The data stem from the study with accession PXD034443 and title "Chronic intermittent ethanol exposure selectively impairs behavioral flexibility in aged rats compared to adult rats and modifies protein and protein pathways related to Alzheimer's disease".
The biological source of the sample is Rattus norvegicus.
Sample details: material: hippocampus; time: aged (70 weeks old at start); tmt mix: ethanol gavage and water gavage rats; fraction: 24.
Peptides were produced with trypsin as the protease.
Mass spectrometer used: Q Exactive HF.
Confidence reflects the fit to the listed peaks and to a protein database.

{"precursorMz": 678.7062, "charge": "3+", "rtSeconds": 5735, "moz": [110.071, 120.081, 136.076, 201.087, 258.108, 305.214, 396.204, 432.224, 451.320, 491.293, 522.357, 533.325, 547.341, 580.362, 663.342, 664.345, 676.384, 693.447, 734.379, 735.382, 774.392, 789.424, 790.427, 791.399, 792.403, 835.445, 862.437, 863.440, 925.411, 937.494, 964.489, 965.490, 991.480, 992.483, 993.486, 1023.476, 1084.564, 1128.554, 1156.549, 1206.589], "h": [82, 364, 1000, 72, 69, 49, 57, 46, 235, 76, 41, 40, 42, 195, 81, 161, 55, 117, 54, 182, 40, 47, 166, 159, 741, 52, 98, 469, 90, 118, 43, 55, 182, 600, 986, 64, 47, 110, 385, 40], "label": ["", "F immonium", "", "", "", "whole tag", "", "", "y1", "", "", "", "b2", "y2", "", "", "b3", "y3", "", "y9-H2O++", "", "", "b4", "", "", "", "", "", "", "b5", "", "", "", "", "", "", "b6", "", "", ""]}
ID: (tmtpro)-ELENFFQELEK(tmtpro)
ID confidence: 0.99
Close rivals: none found
Modified residues: a TMTpro tag on the N-terminus and a TMTpro tag on K11 | Calculated mass: 2033.0967 Da | Intensity explained: 21% | Bonds covered: 8 of 10 | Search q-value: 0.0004 | Protein match: Calretinin (Calb2, P47728) | Taxon: Rattus norvegicus